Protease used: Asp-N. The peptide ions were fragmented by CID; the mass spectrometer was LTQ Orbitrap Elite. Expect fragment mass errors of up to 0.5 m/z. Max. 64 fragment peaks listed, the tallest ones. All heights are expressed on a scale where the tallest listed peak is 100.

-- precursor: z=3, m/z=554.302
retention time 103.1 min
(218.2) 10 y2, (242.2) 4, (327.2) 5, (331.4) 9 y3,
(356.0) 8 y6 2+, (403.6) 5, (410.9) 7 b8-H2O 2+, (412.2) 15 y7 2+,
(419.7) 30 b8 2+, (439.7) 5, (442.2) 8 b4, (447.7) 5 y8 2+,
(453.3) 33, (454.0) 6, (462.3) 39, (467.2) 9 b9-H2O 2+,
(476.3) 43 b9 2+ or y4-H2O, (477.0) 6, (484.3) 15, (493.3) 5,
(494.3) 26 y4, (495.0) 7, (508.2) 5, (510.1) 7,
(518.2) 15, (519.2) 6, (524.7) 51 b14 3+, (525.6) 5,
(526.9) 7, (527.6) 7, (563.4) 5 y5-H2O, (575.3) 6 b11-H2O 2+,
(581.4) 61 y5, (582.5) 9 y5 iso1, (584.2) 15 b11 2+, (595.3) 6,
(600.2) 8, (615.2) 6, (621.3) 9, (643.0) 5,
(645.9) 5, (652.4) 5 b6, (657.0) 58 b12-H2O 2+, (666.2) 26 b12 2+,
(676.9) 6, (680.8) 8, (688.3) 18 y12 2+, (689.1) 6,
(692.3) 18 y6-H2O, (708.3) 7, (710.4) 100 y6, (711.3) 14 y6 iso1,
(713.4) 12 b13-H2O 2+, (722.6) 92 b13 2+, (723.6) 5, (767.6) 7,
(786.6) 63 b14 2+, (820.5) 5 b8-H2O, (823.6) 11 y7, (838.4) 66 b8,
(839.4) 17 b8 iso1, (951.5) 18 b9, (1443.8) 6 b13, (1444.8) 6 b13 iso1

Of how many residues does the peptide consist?
15 residues long.

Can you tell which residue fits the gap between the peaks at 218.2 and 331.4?
The separation is 113.2, consistent with leucine or isoleucine (L/I) at residue mass 113.1.

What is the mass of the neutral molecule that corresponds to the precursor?
With 1.00728 as the proton mass, (m/z − 1.00728) × 3 = 1659.884 Da.

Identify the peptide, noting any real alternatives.
DGIRIPDAIESYLKA
Confidence: secure, 99%

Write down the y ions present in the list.
y2, y3, y4, y5, y6, y7, y8 and y12.

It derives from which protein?
Probable clathrin heavy chain (chc1, Q10161), residues 1113 to 1127.

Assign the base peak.
The peak at m/z 710.4 is assigned to y6, which represents the last 6 residues (ESYLKA), charge 1+.

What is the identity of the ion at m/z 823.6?
The signal at m/z 823.6 corresponds to y7, namely the last 7 residues (IESYLKA), charge 1+.